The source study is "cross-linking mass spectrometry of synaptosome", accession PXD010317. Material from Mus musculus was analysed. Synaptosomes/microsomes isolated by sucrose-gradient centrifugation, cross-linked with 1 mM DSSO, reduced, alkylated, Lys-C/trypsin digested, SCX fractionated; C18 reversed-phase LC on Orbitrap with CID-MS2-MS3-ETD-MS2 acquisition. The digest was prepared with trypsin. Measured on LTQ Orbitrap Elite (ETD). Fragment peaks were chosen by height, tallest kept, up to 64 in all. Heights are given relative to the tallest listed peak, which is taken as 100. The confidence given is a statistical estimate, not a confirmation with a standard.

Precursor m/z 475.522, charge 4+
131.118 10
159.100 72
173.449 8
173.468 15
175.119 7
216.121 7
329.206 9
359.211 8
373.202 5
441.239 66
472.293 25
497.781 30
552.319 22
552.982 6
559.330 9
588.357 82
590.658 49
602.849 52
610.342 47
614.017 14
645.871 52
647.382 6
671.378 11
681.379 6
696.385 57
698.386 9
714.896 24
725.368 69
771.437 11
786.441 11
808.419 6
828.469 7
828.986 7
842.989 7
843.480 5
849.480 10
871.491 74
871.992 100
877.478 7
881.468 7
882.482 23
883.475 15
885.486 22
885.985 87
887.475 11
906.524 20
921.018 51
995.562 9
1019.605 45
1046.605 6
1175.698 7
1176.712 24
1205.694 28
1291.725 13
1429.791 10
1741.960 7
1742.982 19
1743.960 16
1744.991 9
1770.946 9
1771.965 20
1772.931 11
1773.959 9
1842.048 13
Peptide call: LMPLSHLPLRDSPPLGR (prob. 0.99)
Intensity explained: 70%
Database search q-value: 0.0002
Protein's organism: Mus musculus
Peak identities: 131.118 c1; 159.100 z1; 175.119 y1; 216.121 z2; 329.206 z3; 359.211 c3; 441.239 z8^2; 472.293 c4; 497.781 z9^2; 559.330 c5; 588.357 c10^2; 590.658 z16^3; 602.849 z11^2; 610.342 z6; 645.871 c11^2; 671.378 z12^2; 696.385 c6; 714.896 z13^2; 725.368 z7; 771.437 z14^2; 786.441 c14^2; 842.989 c15^2; 871.491 c16^2; 871.992 c16^2+i; 881.468 z8; 882.482 z8+1; 885.486 z16^2; 906.524 c8; 995.562 z9+1; 1019.605 c9; 1175.698 c10; 1205.694 z11+1; 1429.791 z13+1